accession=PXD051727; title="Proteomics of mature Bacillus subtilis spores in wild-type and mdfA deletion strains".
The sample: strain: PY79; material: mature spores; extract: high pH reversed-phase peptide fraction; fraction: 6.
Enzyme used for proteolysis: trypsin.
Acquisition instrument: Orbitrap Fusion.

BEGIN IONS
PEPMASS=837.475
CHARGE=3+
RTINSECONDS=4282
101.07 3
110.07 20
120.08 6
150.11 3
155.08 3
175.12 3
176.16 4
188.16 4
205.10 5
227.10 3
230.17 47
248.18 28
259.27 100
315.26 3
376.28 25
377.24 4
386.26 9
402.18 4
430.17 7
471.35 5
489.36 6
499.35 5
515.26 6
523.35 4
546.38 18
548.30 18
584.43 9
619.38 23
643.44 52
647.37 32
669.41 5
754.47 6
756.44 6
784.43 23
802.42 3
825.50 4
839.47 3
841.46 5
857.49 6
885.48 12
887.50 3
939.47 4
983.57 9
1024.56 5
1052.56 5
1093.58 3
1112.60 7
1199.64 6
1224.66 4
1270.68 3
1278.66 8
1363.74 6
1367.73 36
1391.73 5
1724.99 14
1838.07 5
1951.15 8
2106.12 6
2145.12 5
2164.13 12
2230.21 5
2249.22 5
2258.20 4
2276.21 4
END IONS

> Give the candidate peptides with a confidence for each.
1. FGAGNILLK[TMT6plex]PASEGTGVIAGGPVR (high, 90%)

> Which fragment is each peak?
| m/z | ion |
|---|---|
| 120.08 | immonium F |
| 175.12 | y1 |
| 205.10 | b2 |
| 230.17 | whole tag |
| 430.17 | b5-NH3 |
| 584.43 | internal LLK[TMT6plex] |
| 669.41 | y7 |
| 784.43 | b14-NH3++ |
| 825.50 | y9 |
| 983.57 | y11 |
| 1199.64 | y13 |
| 1270.68 | y14 |
| 1367.73 | y15 |
| 1724.99 | y16 |
| 1838.07 | y17 |
| 1951.15 | y18 |

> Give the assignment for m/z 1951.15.
The peak at m/z 1951.15 is y18: the last 18 residues (LLKPASEGTGVIAGGPVR), charge 1+.